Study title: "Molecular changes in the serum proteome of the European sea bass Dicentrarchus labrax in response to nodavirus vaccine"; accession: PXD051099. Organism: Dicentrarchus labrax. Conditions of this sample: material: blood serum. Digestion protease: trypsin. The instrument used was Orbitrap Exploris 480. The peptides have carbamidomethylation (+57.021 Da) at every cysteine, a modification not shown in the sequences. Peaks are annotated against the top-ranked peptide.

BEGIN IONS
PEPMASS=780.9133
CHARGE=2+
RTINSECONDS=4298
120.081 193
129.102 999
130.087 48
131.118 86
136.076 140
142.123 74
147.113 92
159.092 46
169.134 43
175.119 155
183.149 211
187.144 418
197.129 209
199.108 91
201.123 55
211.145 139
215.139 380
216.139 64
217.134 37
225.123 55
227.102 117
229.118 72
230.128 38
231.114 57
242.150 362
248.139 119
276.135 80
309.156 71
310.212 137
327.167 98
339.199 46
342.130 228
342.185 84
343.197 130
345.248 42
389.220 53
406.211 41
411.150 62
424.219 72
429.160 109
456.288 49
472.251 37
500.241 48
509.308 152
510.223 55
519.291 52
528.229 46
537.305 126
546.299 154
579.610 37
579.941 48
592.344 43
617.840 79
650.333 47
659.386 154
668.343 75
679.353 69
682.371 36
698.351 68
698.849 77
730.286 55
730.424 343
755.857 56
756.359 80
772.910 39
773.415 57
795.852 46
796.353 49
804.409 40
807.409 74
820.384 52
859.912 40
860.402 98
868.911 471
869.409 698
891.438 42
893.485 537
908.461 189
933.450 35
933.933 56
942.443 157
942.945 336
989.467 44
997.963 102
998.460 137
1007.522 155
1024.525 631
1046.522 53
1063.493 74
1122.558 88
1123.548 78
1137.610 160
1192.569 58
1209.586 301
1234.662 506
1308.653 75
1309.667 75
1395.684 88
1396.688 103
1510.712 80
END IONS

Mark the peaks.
{"y1": 175.12, "y5": 546.30, "y6": 659.39, "y7": 730.42, "y8": 893.49, "y9": 1024.53, "y10": 1137.61, "y11": 1234.66, "y11^2+": 617.84, "b3": 327.17, "b4": 424.22, "b5": 537.31, "b6": 668.34, "b3-H2O": 309.16, "b4-H2O": 406.21, "b5-H2O": 519.29, "b6-H2O": 650.33, "a5": 509.31, "int PIM": 342.19, "imm. Y": 136.08}

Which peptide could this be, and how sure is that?
1. (pyro)-QSKPIMYALSNAVR [0.99]
Another precursor seems to contribute: ITIQFPEDSVSDVTQNRFDK/3 at m/z 780.39, with y1 147.11, b2 215.14, y5 679.35, y6 807.41, y7 908.46, y8 1007.52, y9 1122.56, y10 1209.59, y11 1308.65, y12 1395.68, y13 1510.71